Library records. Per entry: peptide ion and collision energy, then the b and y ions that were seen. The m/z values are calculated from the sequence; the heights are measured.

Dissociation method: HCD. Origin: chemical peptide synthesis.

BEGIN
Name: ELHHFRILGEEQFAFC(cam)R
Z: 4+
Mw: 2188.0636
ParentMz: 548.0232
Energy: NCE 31
> 175.12	0.120 "y1"
> 241.61	0.070 "y3++"
> 277.13	0.060 "y4++"
> 335.15	0.230 "y2"
> 350.67	0.020 "y5++"
> 380.19	0.160 "b3"
> 410.71	0.020 "b6++"
> 467.26	0.020 "b7++"
> 482.22	0.930 "y3"
> 517.25	0.050 "b4"
> 523.80	0.070 "b8++"
> 552.31	0.060 "b9++"
> 553.26	1.000 "y4"
> 616.83	0.370 "b10++"
> 664.32	0.020 "b5"
> 681.35	0.700 "b11++"
> 700.32	0.540 "y5"
> 745.38	0.700 "b12++"
> 818.92	0.080 "b13++"
> 820.42	0.020 "b6"
> 828.38	0.020 "y6"
> 854.43	0.020 "b14++"
> 1046.59	0.040 "b8"
> 1361.70	0.020 "b11"
END

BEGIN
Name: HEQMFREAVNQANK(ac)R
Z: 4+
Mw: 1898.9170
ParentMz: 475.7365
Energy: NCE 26
> 175.12	0.060 "y1"
> 230.14	0.020 "y3++"
> 265.66	0.030 "y4++"
> 267.11	0.070 "b2"
> 345.22	0.110 "y2"
> 395.17	0.040 "b3"
> 414.86	0.030 "b10+++"
> 415.19	0.050 "b6++"
> 457.55	0.040 "b11+++"
> 459.27	0.910 "y3"
> 479.71	0.110 "b7++"
> 481.23	0.020 "b12+++"
> 515.23	1.000 "b8++"
> 526.21	0.020 "b4"
> 530.30	0.440 "y4"
> 564.77	0.820 "b9++"
> 621.79	0.590 "b10++"
> 658.36	0.070 "y5"
> 685.82	0.280 "b11++"
> 721.34	0.020 "b12++"
> 1029.46	0.030 "b8"
END

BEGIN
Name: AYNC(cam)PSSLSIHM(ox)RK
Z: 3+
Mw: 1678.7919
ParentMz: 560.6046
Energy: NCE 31
> 147.11	0.080 "y1"
> 235.11	0.250 "b2"
> 303.21	0.020 "y2"
> 349.15	0.100 "b3"
> 394.22	0.020 "y6++"
> 450.25	0.050 "y3"
> 494.27	0.040 "y8++"
> 509.18	0.040 "b4"
> 537.79	0.130 "y9++"
> 586.32	1.000 "y10++"
> 587.31	0.310 "y4"
> 666.33	0.340 "y11++"
> 700.39	0.040 "y5"
> 723.35	0.500 "y12++"
> 787.42	0.080 "y6"
> 804.88	0.040 "y13++"
> 900.51	0.030 "y7"
> 987.54	0.030 "y8"
> 1074.57	0.030 "y9"
> 1171.63	0.110 "y10"
END

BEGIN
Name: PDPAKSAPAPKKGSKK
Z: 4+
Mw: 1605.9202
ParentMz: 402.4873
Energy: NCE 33
> 147.11	0.470 "y1"
> 213.09	1.000 "b2"
> 255.14	0.050 "b5++"
> 275.21	0.080 "y2"
> 298.66	0.050 "b6++"
> 310.14	0.130 "b3"
> 314.20	0.230 "y9+++"
> 334.17	0.080 "b7++"
> 381.18	0.260 "b4"
> 386.76	0.640 "y7++"
> 419.26	0.350 "y4"
> 422.27	0.190 "y8++"
> 433.27	0.090 "y13+++"
> 465.62	0.440 "y14+++"
> 470.80	0.710 "y9++"
> 503.96	0.050 "y15+++"
> 506.32	0.140 "y10++"
> 509.27	0.060 "b5"
> 547.36	0.330 "y5"
> 549.84	0.330 "y11++"
> 613.88	0.220 "y12++"
> 623.35	0.120 "b13++"
> 649.40	0.120 "y13++"
> 675.45	0.110 "y6"
> 772.50	0.550 "y7"
> 843.54	0.140 "y8"
> 940.59	0.140 "y9"
> 1098.66	0.060 "y11"
END

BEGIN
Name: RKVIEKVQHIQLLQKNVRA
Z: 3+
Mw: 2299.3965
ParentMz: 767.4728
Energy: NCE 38
> 246.16	0.070 "y2"
> 427.28	0.070 "b7++"
> 559.84	0.820 "b9++"
> 587.36	0.160 "y5"
> 591.87	0.080 "y10++"
> 616.39	0.530 "b10++"
> 626.40	0.240 "b5"
> 660.40	0.120 "y11++"
> 680.41	0.250 "b11++"
> 715.42	0.360 "y6"
> 736.96	0.140 "b12++"
> 754.49	0.180 "b6"
> 793.50	0.100 "b13++"
> 828.51	0.410 "y7"
> 853.56	0.100 "b7"
> 941.59	0.420 "y8"
> 981.62	0.280 "b8"
> 1069.65	1.000 "y9"
> 1118.68	0.090 "b9"
> 1182.73	0.460 "y10"
> 1319.79	0.140 "y11"
> 1447.85	0.070 "y12"
END

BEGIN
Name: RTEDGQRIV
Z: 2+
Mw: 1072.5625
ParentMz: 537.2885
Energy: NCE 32
> 118.09	0.030 "y1"
> 258.16	0.030 "b2"
> 387.20	0.180 "b3"
> 408.71	0.020 "y7++"
> 422.21	0.390 "b7++"
> 478.75	0.070 "b8++"
> 502.23	0.810 "b4"
> 559.25	0.060 "b5"
> 572.35	1.000 "y5"
> 816.42	0.060 "y7"
> 917.47	0.110 "y8"
END

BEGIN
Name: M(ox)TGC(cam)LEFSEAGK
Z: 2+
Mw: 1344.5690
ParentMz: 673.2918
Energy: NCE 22
> 204.13	0.259 "y2"
> 249.09	0.741 "b2"
> 275.17	0.259 "y3"
> 306.11	0.074 "b3"
> 404.21	0.148 "y4"
> 466.14	0.222 "b4"
> 491.25	0.370 "y5"
> 579.23	0.148 "b5"
> 638.31	0.556 "y6"
> 708.27	0.222 "b6"
> 767.36	0.593 "y7"
> 855.34	0.111 "b7"
> 880.44	0.444 "y8"
> 942.37	0.074 "b8"
> 1040.47	0.259 "y9"
> 1071.41	0.074 "b9"
> 1097.49	1.000 "y10"
> 1142.45	0.111 "b10"
> 1198.54	0.111 "y11"
END